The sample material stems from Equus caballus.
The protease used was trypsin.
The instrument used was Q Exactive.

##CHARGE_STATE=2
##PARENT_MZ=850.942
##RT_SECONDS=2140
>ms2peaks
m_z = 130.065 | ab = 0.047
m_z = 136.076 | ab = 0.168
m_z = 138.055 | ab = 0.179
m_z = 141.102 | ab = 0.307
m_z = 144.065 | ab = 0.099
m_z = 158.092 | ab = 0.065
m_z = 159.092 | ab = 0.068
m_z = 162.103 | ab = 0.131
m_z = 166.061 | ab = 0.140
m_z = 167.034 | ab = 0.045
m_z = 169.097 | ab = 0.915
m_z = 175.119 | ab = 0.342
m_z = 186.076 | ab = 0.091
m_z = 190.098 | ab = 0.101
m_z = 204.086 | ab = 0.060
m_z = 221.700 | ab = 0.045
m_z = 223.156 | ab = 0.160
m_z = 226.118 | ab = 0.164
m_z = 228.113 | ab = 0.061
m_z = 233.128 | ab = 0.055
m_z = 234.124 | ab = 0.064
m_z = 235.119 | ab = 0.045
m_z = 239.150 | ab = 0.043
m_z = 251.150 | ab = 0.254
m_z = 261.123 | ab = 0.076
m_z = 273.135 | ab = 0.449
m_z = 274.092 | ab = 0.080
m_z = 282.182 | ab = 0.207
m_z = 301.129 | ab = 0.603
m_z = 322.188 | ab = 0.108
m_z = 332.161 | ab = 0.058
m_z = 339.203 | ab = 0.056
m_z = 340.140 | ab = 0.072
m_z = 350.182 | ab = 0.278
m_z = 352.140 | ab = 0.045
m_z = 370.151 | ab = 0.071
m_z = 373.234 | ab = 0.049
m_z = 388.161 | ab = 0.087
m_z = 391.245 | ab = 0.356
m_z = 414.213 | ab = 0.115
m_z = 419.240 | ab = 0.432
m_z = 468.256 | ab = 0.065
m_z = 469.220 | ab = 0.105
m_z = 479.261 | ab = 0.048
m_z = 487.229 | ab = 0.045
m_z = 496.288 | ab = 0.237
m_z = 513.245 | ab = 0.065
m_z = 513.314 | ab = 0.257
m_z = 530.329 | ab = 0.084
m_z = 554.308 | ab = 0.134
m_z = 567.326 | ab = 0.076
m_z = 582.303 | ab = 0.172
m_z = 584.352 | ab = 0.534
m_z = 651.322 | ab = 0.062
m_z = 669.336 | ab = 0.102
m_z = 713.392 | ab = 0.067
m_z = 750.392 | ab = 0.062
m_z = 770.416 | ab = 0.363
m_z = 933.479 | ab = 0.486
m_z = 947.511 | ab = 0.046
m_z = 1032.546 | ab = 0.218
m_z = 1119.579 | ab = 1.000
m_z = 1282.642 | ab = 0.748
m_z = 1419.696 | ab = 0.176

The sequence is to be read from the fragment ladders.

The precursor ion (m/z 850.942, charge 2+) has a neutral mass of 1699.869 Da.

The y ions, taken from the C-terminus, build up from water plus a proton (19.018):
y1 175.119: +156.101 = R
y(n) 513.314: +338.195 = a stretch of undetermined residues
y(n) 584.352: +71.038 = A
y(n) 713.392: +129.040 = E
y(n) 770.416: +57.024 = G
y(n) 933.479: +163.063 = Y
y(n) 1032.546: +99.067 = V
y(n) 1119.579: +87.033 = S
y(n) 1282.642: +163.063 = Y
y(n) 1419.696: +137.054 = H
The gap from the last y ion to the whole peptide (MH+) is 281.18, which corresponds to a stretch of undetermined residues

With a proton (1.007) as the starting point, the b ladder from the N-terminus reads:
b2 169.097: +168.090 = a mass that would fit A + P
b3 282.182: +113.085 = L/I
b4 419.240: +137.058 = H
b5 582.303: +163.063 = Y
b6 669.336: +87.033 = S

What the steps support is <168.090>LHYSVYGEA<338.195>R; they leave the rest open. Leu and Ile weigh the same, so both are written L.

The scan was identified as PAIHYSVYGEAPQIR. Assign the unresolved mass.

- PA: calculated 168.090, observed 168.090
- PQI: calculated 338.195, observed 338.195
The peptide's calculated mass is 1699.868 Da.

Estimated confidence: secure
Identified fragments: imm. Y 136.076, a2 141.102, y1-NH3 158.092, b2 169.097, y1 175.119, int. IH-CO 223.156, int. PQ 226.118, int. IH 251.150, int. HY-CO 273.135, b3 282.182, int. HY 301.129, int. AIH 322.188, int. PQI 339.203, int. HYS-H2O 370.151, int. HYS 388.161, a4 391.245, int. IHY 414.213, b4 419.240, int. HYSV 487.229, y4-NH3 496.288, y4 513.314, a5 554.308, y5-NH3 567.326, b5 582.303, y5 584.352, b6-H2O 651.322, b6 669.336, y6 713.392, b7-H2O 750.392, y7 770.416, y8 933.479, y9 1032.546, y10 1119.579, y11 1282.642, y12 1419.696